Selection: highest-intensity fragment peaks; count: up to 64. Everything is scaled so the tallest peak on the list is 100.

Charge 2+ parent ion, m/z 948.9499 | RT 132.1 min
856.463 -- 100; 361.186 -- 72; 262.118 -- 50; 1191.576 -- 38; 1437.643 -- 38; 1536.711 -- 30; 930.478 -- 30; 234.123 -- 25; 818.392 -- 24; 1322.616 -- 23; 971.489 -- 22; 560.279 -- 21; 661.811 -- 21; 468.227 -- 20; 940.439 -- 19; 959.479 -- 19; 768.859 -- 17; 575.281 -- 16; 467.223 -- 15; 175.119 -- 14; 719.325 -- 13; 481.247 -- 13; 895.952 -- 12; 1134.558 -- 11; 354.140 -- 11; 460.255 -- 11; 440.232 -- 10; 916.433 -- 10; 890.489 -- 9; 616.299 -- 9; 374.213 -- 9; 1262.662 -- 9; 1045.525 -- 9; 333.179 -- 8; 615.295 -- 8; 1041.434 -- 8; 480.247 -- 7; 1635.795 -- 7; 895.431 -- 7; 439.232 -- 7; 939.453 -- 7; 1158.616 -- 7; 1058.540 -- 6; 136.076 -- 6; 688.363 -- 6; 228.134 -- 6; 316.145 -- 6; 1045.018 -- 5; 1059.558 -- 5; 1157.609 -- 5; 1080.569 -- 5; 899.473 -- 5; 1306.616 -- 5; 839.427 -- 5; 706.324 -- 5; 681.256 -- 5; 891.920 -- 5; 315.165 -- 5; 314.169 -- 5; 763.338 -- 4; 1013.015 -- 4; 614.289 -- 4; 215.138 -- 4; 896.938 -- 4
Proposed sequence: NFVVDMGYDPAKGE[Methyl]GQR (prob. 0.55)
Peak assignments:
Imm-Y 136.076
y1 175.119
a2 234.123
b2 262.118
internal VVD 314.169
b3 361.186
b4 460.255
y5 560.279
b5 575.281
y12^2 661.811
b6 706.324
y13^2 719.325
b7 763.338
y14^2 768.859
y15^2 818.392
y8 856.463
y16^2 891.920
precursor-NH3^2 940.439
y9 971.489
b9 1041.434
y10 1134.558
y11 1191.576
y12 1322.616
y13 1437.643
y14 1536.711

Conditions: Digestion: trypsin. Note that the data were acquired on Q Exactive with HCD fragmentation.